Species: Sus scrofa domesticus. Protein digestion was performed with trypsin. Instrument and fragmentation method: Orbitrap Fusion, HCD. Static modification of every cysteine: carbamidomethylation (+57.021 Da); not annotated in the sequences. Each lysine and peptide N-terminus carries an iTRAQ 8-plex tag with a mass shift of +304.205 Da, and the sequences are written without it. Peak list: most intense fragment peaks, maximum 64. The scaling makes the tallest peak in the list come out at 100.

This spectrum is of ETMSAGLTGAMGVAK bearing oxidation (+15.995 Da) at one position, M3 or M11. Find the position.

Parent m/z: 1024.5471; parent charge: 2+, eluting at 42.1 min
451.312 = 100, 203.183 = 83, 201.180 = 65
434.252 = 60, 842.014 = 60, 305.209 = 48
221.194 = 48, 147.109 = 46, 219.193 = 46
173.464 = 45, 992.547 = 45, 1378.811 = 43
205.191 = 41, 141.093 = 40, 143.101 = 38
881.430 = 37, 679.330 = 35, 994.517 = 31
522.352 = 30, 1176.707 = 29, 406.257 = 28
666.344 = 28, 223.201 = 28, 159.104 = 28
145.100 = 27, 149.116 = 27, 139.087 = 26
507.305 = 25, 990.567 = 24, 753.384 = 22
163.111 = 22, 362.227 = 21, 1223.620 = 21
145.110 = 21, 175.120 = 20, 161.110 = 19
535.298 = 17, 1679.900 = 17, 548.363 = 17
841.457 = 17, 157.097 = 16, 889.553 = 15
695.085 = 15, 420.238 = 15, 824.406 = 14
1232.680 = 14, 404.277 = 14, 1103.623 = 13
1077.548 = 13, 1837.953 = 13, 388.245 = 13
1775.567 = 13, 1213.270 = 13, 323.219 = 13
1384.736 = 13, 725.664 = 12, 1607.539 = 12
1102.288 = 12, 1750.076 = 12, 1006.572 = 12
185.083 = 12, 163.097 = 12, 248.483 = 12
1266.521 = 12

The modification is on M11: ETMSAGLTGAM[Oxidation]GVAK. Compatible with b3 at 666.344, b6 at 881.430 and b7 at 994.517: M11. Not compatible: M3.

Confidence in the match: 0.99
Interpreted peaks: 451.312 = y1; 522.352 = y2; 434.252 = b1; 535.298 = b2; 666.344 = b3; 753.384 = b4; 824.406 = b5; 881.430 = b6; 994.517 = b7; 1223.620 = b10; 1077.548 = b8-18; 406.257 = a1; 507.305 = a2; 992.547 = precursor-64(2+); 305.209 = whole tag